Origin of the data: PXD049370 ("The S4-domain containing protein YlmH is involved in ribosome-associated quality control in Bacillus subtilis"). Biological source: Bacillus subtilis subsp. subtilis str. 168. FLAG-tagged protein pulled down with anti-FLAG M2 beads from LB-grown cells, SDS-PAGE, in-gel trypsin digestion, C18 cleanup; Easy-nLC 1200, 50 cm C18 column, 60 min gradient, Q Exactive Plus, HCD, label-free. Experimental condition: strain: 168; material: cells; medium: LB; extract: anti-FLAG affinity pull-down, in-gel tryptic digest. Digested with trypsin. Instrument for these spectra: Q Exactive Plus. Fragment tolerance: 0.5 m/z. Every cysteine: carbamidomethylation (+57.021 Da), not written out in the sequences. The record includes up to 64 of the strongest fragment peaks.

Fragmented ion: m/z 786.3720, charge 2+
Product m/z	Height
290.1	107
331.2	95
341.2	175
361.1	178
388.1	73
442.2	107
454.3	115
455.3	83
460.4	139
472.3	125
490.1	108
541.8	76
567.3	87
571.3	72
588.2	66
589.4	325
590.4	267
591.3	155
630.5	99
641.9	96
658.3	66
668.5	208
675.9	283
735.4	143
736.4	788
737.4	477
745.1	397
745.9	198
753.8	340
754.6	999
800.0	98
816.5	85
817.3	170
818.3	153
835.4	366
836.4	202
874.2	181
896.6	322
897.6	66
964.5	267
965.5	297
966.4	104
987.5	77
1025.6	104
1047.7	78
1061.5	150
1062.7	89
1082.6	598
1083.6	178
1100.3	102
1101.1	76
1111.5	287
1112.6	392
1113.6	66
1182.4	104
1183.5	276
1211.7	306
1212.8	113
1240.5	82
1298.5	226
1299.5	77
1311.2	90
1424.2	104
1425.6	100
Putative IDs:
* (fo)-M(ox)NAEGEVETILGHK [0.65]
Peak labels:
mz,ion
290.1,b2
341.2,y3
361.1,b3
454.3,y4
472.3,b4-H2O
490.1,b4
541.8,y10^2+
567.3,y5
641.9,y12^2+
658.3,b6-H2O
668.5,y6
896.6,y8
897.6,y8 isotope
987.5,b9-H2O
1025.6,y9
1082.6,y10
1083.6,y10 isotope
1100.3,b10-H2O
1101.1,b10-H2O isotope
1211.7,y11
1212.8,y11 isotope
1425.6,b13